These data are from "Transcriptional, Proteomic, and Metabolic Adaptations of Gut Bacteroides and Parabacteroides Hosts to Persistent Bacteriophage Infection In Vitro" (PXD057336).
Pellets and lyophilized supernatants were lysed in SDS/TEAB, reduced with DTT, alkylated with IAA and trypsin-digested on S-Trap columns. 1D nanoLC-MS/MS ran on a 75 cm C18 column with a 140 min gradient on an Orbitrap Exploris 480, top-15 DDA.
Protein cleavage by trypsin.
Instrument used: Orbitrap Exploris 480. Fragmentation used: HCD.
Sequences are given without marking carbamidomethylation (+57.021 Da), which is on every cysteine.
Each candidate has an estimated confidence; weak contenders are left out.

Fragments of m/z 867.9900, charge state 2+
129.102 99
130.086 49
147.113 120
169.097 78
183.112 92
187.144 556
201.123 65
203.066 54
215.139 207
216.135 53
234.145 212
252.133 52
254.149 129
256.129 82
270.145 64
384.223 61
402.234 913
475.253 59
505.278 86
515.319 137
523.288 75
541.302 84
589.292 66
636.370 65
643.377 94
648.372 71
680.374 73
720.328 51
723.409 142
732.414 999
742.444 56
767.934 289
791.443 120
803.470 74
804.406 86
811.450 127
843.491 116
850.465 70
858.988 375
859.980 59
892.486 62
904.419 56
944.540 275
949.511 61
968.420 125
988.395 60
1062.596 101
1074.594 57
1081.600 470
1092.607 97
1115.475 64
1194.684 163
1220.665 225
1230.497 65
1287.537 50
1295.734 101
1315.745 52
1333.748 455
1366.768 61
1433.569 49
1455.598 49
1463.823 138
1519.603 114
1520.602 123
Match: LSAPATLHTTVQLPASK (99%)
Modifications: none
Calculated mass: 1733.9676 Da
Precursor mass error: -1.2 ppm
Share of listed intensity explained: 75%
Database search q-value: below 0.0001
Neutral mass: 1733.965 Da
Annotated peaks: y14++ 732.414, y4 402.234, y10 1081.600, b13 1333.748, precursor-H2O++ 858.988, y15++ 767.934, y9 944.540, b12 1220.665, y2 234.145, y11 1194.684, y14-H2O++ 723.409, y14 1463.823, y5 515.319, b3-H2O 254.149, y16++ 811.450, y1 147.113, b8 791.443, y8 843.491, y12 1295.734, y1-H2O 129.102, b11 1092.607, y6 643.377, b2-H2O 183.112, b6 541.302, int(SAP) 256.129, int(AP) 169.097, b6-H2O 523.288, y12++ 648.372, b2 201.123, b7-H2O 636.370, int(PAT) 270.145, b9 892.486, y4-H2O 384.223, y13 1366.768, b11-H2O 1074.594, y7 742.444, y2-H2O 216.135, b13-H2O 1315.745, int(PAT-H2O) 252.133, y1-NH3 130.086
Likely interfering peptide: TLSDSDFTM[Oxidation]MNAQEK (2+), giving b2 215.139, y4 475.253, y5 589.292, y8 968.420, y13 1519.603